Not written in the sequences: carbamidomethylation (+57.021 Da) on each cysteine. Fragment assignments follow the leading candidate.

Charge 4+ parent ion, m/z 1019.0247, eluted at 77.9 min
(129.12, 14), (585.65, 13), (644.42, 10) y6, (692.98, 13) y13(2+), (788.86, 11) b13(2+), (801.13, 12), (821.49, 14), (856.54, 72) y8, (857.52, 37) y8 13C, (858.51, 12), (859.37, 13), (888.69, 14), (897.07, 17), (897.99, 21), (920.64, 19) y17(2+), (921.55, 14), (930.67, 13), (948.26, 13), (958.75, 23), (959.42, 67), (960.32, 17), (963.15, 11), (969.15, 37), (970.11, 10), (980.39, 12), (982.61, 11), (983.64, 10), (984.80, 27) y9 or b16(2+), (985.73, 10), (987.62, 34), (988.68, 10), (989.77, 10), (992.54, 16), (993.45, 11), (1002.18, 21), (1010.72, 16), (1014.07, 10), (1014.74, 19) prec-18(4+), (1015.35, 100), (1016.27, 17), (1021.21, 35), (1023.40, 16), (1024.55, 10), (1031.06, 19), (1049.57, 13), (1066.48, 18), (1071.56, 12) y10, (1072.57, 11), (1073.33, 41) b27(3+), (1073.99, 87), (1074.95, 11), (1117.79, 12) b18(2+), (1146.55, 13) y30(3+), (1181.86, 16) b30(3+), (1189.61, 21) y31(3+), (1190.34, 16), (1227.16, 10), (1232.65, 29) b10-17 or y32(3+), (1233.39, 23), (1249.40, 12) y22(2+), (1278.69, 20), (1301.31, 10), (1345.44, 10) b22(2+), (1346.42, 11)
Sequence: KLHEEEIQELQAQIQEQHVQIDVDVSKPDLTAALR plus a sodium ion in place of a proton (+21.982 Da), site not determined (0.40)
Precursor neutral mass: 4072.070 Da

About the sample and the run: Sample: Homo sapiens. Experimental condition: strain: HEK293T; material: cells; treatment: biotin; extract: streptavidin pull-down of biotinylated proteins. The peptides result from digestion with trypsin. Mass spectrometer Orbitrap Fusion, fragmentation HCD. Low-resolution MS/MS; allow 0.5 m/z on fragment masses.